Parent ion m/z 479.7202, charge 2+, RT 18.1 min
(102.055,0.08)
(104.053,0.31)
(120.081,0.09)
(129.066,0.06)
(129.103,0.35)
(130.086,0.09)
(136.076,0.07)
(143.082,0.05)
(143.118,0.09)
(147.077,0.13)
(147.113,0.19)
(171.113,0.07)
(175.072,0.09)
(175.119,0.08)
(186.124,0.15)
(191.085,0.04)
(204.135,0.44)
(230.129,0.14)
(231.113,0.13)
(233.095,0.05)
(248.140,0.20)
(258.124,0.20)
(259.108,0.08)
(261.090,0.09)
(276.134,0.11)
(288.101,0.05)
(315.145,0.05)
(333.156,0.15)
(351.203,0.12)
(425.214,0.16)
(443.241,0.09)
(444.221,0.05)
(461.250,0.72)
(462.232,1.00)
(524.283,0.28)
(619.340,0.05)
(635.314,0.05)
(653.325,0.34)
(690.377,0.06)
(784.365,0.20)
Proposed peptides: {"SSMEVYSR": "secure, 99%"}
Mods: none
Calculated monoisotopic mass: 957.4226 Da
Matched intensity: 27%
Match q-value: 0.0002
Order not shown by the fragments: Y6-S7
Peak assignments: y1 at 175.119; y3 at 425.214; y4 at 524.283; y5 at 653.325; y6 at 784.365; b2 at 175.072; y5-H2O at 635.314; b3-H2O at 288.101; a2 at 147.077; imm E at 102.055; imm M at 104.053; imm Y at 136.076

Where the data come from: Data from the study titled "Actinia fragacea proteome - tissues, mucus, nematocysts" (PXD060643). The sample was taken from Actinia fragacea. Protease for the digest: trypsin. Spectra from Q Exactive HF, fragmentation method HCD.